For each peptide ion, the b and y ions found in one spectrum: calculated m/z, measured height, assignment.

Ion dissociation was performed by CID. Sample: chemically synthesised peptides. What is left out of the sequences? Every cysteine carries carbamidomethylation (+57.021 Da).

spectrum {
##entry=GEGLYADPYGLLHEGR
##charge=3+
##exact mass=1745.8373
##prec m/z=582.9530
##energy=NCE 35
695.841	100 = y12^2
780.894	52 = y14^2
781.432	52 = y7
614.309	39 = y11^2
521.277	27 = y9^2
498.242	11 = y4
357.177	11 = b4
520.240	10 = b5
752.383	7 = y13^2
244.093	7 = b3
187.071	4 = b2
724.410	4 = y6
706.304	3 = b7
611.326	2 = y5
758.359	2 = b14^2
361.183	2 = y3
693.838	2 = b13^2
391.219	2 = y7^2
472.751	2 = y8^2
591.277	1 = b6
803.357	1 = b8
944.495	1 = y8
175.119	1 = y1
306.167	1 = y5^2
845.415	1 = y15^2
1023.442	1 = b10
966.420	1 = b9
578.791	1 = y10^2
232.140	1 = y2
181.095	1 = y3^2
1227.612	1 = y11
1041.548	1 = y9
1136.526	1 = b11
1156.575	1 = y10
}

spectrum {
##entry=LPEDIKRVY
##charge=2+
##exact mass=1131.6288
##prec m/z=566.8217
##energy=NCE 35
510.280	100 = y8^2
476.285	16 = b8^2
793.457	16 = y6
678.430	12 = y5
922.499	11 = y7
437.251	9 = y3
455.214	8 = b4
461.753	7 = y7^2
426.751	5 = b7^2
339.719	5 = y5^2
340.187	5 = b3
397.232	3 = y6^2
1019.552	3 = y8
211.144	2 = b2
696.393	2 = b6
852.494	2 = b7
281.150	1 = y2
182.081	1 = y1
348.700	1 = b6^2
951.562	1 = b8
568.298	1 = b5
283.176	1 = y4^2
}

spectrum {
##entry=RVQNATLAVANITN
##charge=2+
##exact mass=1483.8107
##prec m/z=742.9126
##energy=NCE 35
626.362	100 = b12^2
953.553	92 = b9
676.886	84 = b13^2
532.273	41 = y5
854.484	34 = b8
1251.717	33 = b12
1024.590	26 = b10
702.378	23 = y7
783.447	23 = b7
631.341	22 = y6
569.820	20 = b11^2
477.280	14 = b9^2
1138.633	12 = b11
234.108	9 = y2
512.799	8 = b10^2
461.235	7 = y4
670.363	7 = b6
815.462	6 = y8
916.510	6 = y9
569.315	5 = b5
347.193	4 = y3
384.235	4 = b3
498.278	3 = b4
427.746	3 = b8^2
987.547	2 = y10
1101.590	1 = y11
392.227	1 = b7^2
1229.648	1 = y12
1352.765	1 = b13
}